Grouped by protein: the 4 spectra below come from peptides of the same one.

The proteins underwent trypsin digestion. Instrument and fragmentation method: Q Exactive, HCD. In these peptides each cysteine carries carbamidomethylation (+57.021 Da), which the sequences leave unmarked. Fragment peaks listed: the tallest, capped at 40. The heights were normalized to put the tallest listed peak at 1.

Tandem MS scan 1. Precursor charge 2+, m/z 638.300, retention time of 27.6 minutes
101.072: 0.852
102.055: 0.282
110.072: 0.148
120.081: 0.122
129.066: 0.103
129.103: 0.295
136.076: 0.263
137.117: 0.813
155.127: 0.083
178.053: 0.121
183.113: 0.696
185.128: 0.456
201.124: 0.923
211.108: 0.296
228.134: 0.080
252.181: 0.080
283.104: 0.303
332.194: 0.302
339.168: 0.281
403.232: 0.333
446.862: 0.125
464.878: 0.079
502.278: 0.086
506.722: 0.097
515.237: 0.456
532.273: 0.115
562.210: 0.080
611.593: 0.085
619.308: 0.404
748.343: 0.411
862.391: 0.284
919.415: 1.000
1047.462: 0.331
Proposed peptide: EVQGNESEAFR[Label:13C(6)15N(4)]
Confidence: 0.99
Marked peaks:
  185.128 y1
  332.194 y2
  403.232 y3
  532.273 y4
  619.308 y5
  748.343 y6
  862.391 y7
  919.415 y8
  1047.462 y9
  515.237 y9-H2O(2+)
  211.108 b2-H2O
  339.168 b3-H2O
  102.055 a1
  201.124 a2
  228.134 internal VQ
  101.072 Q immonium
  120.081 F immonium

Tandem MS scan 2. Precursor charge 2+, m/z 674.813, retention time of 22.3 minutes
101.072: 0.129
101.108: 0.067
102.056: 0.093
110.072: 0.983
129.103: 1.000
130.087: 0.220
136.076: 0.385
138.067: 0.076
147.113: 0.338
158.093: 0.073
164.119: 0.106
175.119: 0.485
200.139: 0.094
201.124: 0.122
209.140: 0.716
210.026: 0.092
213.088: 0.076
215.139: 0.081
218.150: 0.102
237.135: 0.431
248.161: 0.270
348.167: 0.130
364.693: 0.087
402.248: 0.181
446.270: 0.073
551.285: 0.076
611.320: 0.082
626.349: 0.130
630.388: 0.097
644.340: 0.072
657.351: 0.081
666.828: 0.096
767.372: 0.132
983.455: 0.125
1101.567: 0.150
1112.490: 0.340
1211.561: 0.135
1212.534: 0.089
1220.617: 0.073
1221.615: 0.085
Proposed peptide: HVETN[Deamidated]SYDVQR
Confidence: 0.98
Marked peaks:
  175.119 y1
  402.248 y3
  767.372 y6
  983.455 y8
  1112.490 y9
  1211.561 y10
  237.135 b2
  158.093 y1-NH3
  348.167 b3-H2O
  209.140 a2
  101.072 Q immonium
  102.056 E immonium
  110.072 H immonium
  136.076 Y immonium

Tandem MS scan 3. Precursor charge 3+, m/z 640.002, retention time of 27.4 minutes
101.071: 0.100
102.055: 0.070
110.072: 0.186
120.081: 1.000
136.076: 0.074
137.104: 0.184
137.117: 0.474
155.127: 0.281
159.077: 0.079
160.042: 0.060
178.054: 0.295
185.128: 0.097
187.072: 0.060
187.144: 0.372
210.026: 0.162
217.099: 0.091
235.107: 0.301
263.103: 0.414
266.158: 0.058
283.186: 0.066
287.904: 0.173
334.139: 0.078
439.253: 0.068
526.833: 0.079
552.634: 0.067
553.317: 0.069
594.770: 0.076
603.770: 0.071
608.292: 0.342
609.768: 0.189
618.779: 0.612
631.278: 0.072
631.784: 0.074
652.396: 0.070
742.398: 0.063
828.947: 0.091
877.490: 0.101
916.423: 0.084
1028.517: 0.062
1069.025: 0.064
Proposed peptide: FDATSM[Oxidation]HVK[Label:13C(6)15N(2)]PQVAAQQK[Label:13C(6)15N(2)]
Confidence: 0.99
Marked peaks:
  155.127 y1
  283.186 y2
  553.317 y5
  652.396 y6
  877.490 y8
  439.253 y8(2+)
  742.398 y13(2+)
  552.634 y15(3+)
  263.103 b2
  334.139 b3
  137.117 y1-H2O
  266.158 y2-NH3
  235.107 a2
  101.071 Q immonium
  110.072 H immonium
  120.081 F immonium

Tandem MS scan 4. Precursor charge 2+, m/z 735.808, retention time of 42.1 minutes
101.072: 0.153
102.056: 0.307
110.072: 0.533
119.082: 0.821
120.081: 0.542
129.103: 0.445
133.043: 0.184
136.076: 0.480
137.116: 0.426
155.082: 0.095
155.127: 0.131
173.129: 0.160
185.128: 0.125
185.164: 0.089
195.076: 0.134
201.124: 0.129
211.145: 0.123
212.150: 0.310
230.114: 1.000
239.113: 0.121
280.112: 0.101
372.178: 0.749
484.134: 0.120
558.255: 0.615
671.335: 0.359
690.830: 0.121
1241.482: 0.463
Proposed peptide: TQSCCYLWCGK[Label:13C(6)15N(2)]
Confidence: 0.99
Marked peaks:
  155.127 y1
  212.150 y2
  372.178 y3
  558.255 y4
  671.335 y5
  1241.482 y9
  230.114 b2
  137.116 y1-H2O
  484.134 internal CCY
  101.072 Q immonium
  133.043 C(cam) immonium
  136.076 Y immonium

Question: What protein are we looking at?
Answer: Villin-1 (VIL1, P09327, Homo sapiens).

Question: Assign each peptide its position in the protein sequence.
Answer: EVQGNESEAFR (98-108), HVETNSYDVQR (128-138), FDATSMHVKPQVAAQQK (375-391), TQSCCYLWCGK (550-560).

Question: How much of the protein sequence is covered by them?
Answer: 50/827 residues (6%).